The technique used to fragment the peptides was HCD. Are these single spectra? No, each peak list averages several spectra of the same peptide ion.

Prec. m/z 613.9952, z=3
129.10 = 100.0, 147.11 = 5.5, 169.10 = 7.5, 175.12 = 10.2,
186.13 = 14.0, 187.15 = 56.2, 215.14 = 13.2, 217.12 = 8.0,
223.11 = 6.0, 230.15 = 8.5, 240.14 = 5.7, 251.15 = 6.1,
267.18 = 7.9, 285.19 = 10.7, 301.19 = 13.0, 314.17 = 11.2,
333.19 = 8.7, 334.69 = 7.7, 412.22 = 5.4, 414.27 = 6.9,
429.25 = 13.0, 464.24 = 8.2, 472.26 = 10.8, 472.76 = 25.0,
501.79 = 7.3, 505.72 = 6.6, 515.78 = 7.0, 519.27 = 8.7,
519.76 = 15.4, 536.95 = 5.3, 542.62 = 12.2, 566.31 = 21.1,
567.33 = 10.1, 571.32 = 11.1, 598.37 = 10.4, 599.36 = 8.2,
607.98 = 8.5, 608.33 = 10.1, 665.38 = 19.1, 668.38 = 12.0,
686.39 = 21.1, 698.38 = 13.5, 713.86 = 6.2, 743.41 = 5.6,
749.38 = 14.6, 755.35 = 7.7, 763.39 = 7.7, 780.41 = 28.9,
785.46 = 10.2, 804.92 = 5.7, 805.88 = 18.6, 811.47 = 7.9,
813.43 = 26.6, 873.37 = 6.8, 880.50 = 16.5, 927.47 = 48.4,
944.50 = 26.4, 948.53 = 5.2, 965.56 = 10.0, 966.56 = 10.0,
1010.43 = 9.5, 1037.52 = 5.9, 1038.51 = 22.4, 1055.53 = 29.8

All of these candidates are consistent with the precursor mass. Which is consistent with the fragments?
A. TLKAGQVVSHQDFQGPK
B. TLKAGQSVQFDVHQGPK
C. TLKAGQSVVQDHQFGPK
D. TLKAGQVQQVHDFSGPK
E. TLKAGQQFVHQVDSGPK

B

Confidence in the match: 0.99
Interpreted peaks: 147.11 = y1+; 301.19 = y3+; 429.25 = y4+; 566.31 = y5+; 665.38 = y6+; 333.19 = y6++; 780.41 = y7+; 927.47 = y8+; 464.24 = y8++; 1055.53 = y9+; 713.86 = y13++; 749.38 = y14++; 813.43 = y15++; 542.62 = y15+++; 215.14 = b2+; 414.27 = b4+; 686.39 = b7+; 785.46 = b8+; 129.10 = y1-H2O+; 412.22 = y4-NH3+; 1037.52 = y9-H2O+; 1038.51 = y9-NH3+; 519.27 = y9-H2O++; 519.76 = y9-NH3++; 804.92 = y15-NH3++; 668.38 = b7-H2O+; 334.69 = b7-H2O++; 187.15 = a2+; 608.33 = p-NH3+++